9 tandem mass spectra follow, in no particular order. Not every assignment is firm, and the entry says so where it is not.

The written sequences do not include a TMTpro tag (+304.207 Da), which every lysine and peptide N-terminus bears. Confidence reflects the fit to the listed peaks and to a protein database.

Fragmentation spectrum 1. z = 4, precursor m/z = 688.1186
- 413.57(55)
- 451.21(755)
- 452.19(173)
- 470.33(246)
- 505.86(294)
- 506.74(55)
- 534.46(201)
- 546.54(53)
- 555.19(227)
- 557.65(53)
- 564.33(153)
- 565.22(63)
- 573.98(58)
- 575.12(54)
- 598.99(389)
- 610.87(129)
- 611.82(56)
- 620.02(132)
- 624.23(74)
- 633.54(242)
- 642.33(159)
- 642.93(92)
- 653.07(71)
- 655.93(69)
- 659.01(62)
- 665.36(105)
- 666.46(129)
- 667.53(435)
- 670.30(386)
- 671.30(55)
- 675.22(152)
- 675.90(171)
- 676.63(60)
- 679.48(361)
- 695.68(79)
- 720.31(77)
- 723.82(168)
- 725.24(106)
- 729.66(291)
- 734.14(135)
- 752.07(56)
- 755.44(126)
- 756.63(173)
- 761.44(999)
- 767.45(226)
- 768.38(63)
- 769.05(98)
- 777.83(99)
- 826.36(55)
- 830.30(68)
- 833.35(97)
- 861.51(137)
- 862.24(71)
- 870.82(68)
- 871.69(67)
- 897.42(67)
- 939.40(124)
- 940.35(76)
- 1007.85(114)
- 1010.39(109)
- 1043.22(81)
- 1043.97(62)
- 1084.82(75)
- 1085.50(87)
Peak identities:
451.21 y1 +K
564.33 y2 +L
665.36 y3 +T
620.02 y8^2+
734.14 y10^2+ +VE
777.83 y11^2+ +S
826.36 b5
939.40 b6 +L
1010.39 b7 +A
598.99 b9^2+ +GE
642.33 b10^2+ +S
756.63 b12^2+ +VE
1007.85 b16^2+
1043.22 b17^2+ +A
633.54 b10-H2O^2+
452.19 y1 isotope
565.22 y2 isotope
940.35 b6 isotope
Sequence: YGEDGLAGESVEFQNLATLK, firm, 99%
Chemical formula: C110[13C]14H195N25[15N]4O40; Backbone bonds with an ion: 10 of 19; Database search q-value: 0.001

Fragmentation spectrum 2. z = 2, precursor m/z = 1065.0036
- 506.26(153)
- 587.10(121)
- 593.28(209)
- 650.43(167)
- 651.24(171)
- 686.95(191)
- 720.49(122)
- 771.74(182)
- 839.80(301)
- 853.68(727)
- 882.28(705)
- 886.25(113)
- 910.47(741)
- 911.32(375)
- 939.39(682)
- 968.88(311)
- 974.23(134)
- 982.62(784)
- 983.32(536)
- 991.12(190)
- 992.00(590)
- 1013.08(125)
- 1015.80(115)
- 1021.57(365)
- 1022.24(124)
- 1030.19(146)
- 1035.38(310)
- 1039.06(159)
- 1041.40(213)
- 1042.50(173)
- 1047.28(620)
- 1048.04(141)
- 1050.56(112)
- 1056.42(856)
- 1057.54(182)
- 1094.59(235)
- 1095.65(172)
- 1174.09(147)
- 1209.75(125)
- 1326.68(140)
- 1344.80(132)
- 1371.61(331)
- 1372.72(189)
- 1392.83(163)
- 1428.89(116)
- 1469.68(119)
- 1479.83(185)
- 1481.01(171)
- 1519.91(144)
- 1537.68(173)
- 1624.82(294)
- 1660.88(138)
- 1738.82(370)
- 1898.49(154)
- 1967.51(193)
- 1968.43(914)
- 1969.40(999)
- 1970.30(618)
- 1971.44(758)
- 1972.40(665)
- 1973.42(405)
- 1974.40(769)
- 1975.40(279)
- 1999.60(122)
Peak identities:
587.10 y6
1035.38 y12
1479.83 y15 +PYR[+28.0313]
506.26 b2 +SN
593.28 b3 +S
650.43 b4 +G
910.47 b6 +PY
1094.59 b7 +R[+28.0313]
1371.61 b10 +GGY
1428.89 b11 +G
853.68 b14^2+ +GGY
982.62 b18^2+
911.32 b6 isotope
1095.65 b7 isotope
1372.72 b10 isotope
1481.01 y15 isotope
Sequence: SNSGPYR[+28.0313]GGYGGGYGGGSF, good, 85%; else none of these, speculative, 15%
Chemical formula: C88[13C]7H134N24[15N]2O30; Backbone bonds with an ion: 10 of 18

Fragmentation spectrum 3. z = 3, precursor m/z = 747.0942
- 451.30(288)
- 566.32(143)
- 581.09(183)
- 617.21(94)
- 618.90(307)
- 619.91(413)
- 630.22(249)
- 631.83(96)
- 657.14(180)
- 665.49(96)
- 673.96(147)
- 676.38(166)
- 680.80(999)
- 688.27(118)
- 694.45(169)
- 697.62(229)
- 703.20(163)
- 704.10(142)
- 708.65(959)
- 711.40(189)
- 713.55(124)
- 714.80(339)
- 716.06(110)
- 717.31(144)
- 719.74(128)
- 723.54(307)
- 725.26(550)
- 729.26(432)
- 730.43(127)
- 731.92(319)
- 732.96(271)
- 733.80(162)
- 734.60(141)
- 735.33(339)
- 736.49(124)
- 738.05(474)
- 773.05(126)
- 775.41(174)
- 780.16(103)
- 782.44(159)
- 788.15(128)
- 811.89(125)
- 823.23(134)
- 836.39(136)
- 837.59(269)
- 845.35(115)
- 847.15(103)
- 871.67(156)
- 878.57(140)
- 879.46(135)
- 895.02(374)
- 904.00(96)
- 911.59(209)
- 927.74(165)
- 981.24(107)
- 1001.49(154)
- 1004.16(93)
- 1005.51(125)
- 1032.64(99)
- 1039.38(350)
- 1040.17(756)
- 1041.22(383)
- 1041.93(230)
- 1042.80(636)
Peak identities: nothing assigned
Sequence: none found

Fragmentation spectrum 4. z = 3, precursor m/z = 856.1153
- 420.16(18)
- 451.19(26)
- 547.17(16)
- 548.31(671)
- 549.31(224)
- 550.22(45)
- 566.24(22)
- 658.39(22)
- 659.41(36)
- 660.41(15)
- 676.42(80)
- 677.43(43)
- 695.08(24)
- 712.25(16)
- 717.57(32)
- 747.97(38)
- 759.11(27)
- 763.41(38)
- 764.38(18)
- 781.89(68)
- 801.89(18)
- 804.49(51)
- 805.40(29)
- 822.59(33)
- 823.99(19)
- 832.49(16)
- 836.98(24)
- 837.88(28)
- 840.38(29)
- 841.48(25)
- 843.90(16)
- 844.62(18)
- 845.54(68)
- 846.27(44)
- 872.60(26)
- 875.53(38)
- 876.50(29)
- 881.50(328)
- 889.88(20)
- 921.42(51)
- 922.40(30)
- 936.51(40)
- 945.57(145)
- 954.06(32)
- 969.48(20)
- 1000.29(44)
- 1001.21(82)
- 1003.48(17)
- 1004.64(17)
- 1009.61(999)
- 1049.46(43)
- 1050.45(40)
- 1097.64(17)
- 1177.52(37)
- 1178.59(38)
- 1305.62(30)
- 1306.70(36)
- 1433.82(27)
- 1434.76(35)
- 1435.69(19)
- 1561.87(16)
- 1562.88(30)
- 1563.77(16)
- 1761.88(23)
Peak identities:
451.19 y1 +K
548.31 y2 +P
676.42 y3 +Q
804.49 y4 +Q
875.53 y5 +A
695.08 y9^2+
759.11 y10^2+ +Q
763.41 b4
921.42 b6 +SA
1049.46 b7 +Q
1177.52 b8 +Q
1305.62 b9 +Q
1434.76 b10 +Q[+0.9840]
781.89 b11^2+ +Q
1761.88 b13 +QA
881.50 b13^2+
945.57 b14^2+ +Q
1009.61 b15^2+ +Q
658.39 y3-H2O
659.41 y3-NH3
836.98 b12-H2O^2+
936.51 b14-H2O^2+
1001.21 b15-NH3^2+
549.31 y2 isotope
660.41 y3-NH3 isotope
677.43 y3 isotope
764.38 b4 isotope
805.40 y4 isotope
922.40 b6 isotope
1435.69 b10 isotope
Sequence: DSQQSAQQQQ[+0.9840]QQAQQPK at M+1, speculative, 35%; else DSQQSAQQQ[+0.9840]QQQAQQPK at M+1, speculative, 25%; else DSQQSAQQ[+0.9840]QQQQAQQPK at M+1, speculative, 10%; else DSQQSAQQQQQ[+0.9840]QAQQPK at M+1, speculative, 5%; else none of these, speculative, 25%

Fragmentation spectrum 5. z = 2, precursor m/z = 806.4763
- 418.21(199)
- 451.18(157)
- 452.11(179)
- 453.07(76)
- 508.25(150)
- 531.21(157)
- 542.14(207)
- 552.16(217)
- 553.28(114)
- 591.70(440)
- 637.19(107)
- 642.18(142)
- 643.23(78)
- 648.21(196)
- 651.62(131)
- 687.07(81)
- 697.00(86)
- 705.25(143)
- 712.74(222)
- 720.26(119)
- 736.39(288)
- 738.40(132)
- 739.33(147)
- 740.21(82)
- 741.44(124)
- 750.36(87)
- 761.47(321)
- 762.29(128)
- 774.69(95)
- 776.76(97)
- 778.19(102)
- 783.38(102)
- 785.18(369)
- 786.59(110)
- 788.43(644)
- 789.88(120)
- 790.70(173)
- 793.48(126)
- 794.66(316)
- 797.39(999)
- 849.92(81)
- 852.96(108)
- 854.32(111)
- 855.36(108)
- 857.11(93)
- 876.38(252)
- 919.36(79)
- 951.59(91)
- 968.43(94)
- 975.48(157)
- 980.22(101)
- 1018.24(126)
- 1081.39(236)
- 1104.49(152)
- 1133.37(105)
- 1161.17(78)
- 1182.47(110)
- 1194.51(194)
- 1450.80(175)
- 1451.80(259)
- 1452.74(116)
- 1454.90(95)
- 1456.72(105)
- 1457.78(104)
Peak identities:
451.18 y1 +K
508.25 y2 +G
637.19 y3 +Q[+0.9840]
736.39 y4 +V
1081.39 y7 +TED
1194.51 y8 +I
418.21 b1 +L
531.21 b2 +I
761.47 b4 +TE
876.38 b5 +D
975.48 b6 +V
1104.49 b7 +Q[+0.9840]
797.39 parent-H2O^2+
762.29 b4 isotope
Sequence: LITEDVQ[+0.9840]GK, firm, 99%
Chemical formula: C59[13C]14H124N12[15N]4O23; Backbone bonds with an ion: 7 of 8; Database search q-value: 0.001

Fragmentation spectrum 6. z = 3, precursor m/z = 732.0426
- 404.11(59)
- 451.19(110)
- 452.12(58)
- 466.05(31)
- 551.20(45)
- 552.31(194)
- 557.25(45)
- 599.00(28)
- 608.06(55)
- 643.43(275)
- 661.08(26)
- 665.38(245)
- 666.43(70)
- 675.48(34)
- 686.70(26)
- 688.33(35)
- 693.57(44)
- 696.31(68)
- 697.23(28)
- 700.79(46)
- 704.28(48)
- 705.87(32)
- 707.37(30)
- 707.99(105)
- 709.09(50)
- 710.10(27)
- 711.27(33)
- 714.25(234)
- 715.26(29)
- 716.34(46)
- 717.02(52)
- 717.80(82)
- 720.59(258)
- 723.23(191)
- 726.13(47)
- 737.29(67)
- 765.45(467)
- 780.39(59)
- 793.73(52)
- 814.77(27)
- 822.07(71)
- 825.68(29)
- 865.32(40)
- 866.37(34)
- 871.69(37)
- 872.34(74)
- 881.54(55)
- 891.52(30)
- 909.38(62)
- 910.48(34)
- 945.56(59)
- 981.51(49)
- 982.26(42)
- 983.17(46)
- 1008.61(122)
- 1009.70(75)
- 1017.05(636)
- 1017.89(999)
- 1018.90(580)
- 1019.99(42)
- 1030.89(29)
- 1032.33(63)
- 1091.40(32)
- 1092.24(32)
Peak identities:
451.19 y1 +K
552.31 y2 +T
665.38 y3 +L
780.39 y4 +D
909.38 y5 +E
737.29 b4
865.32 b5 +Q
1091.40 b7 +PE
643.43 b9^2+ +GD[+21.9819]
707.99 b10^2+ +E
765.45 b11^2+ +D
720.59 y10-H2O^2+ or y10-NH3^2+
666.43 y3 isotope
910.48 y5 isotope
Sequence: FGVEQPEGDEDLTK plus a sodium ion in place of a proton (+21.982 Da), site not determined, good, 90%

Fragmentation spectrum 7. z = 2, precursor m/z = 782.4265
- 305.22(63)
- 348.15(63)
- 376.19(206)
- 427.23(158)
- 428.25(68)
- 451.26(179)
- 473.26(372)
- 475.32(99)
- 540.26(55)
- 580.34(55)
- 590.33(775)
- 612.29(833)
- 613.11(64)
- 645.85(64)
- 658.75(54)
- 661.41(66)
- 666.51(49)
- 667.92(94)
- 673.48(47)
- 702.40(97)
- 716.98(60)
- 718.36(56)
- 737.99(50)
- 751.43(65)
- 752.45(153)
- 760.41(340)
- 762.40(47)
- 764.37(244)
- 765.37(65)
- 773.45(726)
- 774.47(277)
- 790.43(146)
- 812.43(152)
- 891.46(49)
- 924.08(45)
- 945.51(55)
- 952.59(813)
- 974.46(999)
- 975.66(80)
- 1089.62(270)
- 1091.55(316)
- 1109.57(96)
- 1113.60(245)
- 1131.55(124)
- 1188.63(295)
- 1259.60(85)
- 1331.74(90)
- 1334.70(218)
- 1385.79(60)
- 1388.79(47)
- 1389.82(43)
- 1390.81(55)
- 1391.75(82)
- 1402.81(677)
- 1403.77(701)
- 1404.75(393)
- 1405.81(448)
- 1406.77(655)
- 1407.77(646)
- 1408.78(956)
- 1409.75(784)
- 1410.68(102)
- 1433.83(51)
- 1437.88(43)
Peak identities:
451.26 y1 +K
673.48 y3 +AE[+21.9819]
974.46 y6 +AET
1089.62 y7 +D
1188.63 y8 +V
376.19 b1 +A
475.32 b2 +V
590.33 b3 +D
661.41 b4 +A
790.43 b5 +E
891.46 b6 +T
1113.60 b8 +AE[+21.9819]
945.51 b7-NH3
348.15 a1
762.40 a5
773.45 parent-H2O^2+
975.66 y6 isotope
Sequence: AVDAETAEK and a sodium ion in place of a proton (+21.982 Da), position not fixed by the fragments, good, 90%

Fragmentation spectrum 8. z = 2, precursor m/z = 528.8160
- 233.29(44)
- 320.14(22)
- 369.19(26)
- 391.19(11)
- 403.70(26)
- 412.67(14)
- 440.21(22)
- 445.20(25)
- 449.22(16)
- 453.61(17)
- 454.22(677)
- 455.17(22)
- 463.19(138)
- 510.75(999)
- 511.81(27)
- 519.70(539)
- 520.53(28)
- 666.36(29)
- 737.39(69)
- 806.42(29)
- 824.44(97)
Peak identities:
233.29 y2 +TL
320.14 y3 +S
391.19 y4 +A
666.36 b3 +LTF
737.39 b4 +A
824.44 b5 +S
806.42 b5-H2O
519.70 parent-H2O^2+
Sequence: LTFASTL, firm, 99%
Chemical formula: C43[13C]7H82N8[15N]2O14; Backbone bonds with an ion: 3 of 6; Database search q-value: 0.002

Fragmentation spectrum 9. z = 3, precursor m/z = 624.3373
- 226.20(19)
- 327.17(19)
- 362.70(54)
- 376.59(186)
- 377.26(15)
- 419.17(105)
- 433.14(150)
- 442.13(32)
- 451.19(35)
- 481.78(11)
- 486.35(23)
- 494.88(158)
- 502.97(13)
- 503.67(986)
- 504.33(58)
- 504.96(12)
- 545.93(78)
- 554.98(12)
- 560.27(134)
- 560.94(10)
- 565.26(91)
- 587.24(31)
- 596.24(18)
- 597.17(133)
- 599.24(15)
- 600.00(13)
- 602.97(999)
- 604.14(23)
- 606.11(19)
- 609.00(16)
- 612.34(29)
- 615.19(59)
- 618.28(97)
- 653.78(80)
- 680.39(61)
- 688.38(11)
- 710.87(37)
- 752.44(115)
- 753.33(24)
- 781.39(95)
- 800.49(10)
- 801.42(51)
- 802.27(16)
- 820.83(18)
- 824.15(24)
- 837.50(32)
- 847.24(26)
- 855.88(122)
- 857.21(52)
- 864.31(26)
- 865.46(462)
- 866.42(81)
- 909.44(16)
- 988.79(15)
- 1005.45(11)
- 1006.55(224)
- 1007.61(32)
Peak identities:
451.19 y1 +K
565.26 y2 +N
680.39 y3 +D
781.39 y4 +T
1006.55 y6 +PQ
503.67 y6^2+
560.27 y7^2+ +L
615.19 b2 +YM[+15.9949]
752.44 b3 +H
376.59 b3^2+
865.46 b4 +L
433.14 b4^2+
545.93 b6^2+ +PQ
653.78 b8^2+ +TD
710.87 b9^2+ +N
494.88 y6-H2O^2+
837.50 a4
618.28 parent-H2O^3+
753.33 b3 isotope
866.42 b4 isotope
1007.61 y6 isotope
Sequence: YM[+15.9949]HLPQTDNK, firm, 98%
Chemical formula: C70[13C]14H133N17[15N]4O24S; Backbone bonds with an ion: 7 of 9; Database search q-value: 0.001

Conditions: Sample source (organism): Mus musculus. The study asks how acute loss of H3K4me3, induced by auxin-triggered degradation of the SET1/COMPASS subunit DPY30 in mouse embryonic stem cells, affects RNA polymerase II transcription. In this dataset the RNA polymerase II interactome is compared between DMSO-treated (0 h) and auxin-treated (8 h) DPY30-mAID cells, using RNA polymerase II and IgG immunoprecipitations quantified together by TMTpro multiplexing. The peptides come from proteins digested with trypsin. Spectra were recorded on Orbitrap Fusion Lumos using CID fragmentation. MS2 resolution: low (0.5 m/z tolerance).